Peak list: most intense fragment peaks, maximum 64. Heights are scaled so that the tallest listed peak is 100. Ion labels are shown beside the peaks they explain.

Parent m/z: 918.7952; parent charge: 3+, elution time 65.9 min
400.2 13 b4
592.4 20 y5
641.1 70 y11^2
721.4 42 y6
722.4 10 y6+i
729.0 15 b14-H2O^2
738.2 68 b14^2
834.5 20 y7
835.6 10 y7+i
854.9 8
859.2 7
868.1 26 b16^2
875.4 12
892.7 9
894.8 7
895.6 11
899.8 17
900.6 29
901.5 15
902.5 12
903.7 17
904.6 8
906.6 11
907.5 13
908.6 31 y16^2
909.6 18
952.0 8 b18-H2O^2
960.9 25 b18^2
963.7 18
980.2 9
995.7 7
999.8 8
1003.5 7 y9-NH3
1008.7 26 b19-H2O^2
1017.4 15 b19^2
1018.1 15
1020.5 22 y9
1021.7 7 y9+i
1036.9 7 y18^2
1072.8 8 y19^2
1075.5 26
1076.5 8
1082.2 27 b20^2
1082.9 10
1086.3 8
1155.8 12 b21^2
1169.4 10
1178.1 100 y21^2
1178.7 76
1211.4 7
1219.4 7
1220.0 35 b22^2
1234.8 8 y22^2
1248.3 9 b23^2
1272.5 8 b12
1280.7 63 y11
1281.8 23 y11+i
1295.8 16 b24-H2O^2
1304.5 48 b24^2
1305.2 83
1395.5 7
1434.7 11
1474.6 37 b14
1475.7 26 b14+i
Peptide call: ATNLPNAEKFGESDPYVSIEFQGIK
Posterior probability: 99%
Mods: none; Chemical formula: C124H188N30O41; Monoisotopic mass: 2753.3548 Da; Mass error: +3.2 ppm; Bonds covered: 15 of 24; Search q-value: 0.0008; Neutral mass: 2753.364 Da; Residues whose order the peaks leave open: A1-N3, P5-N6, E8-K9, F10-E12, S13-D14, P15-Y16, V17-S18

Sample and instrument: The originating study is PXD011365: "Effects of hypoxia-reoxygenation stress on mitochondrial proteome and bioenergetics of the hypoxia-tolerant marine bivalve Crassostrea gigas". Sample: Magallana gigas. Sample details: material: gill mitochondria. The digest was prepared with trypsin. Acquired with CID fragmentation. MS2 resolution: low (0.5 m/z tolerance).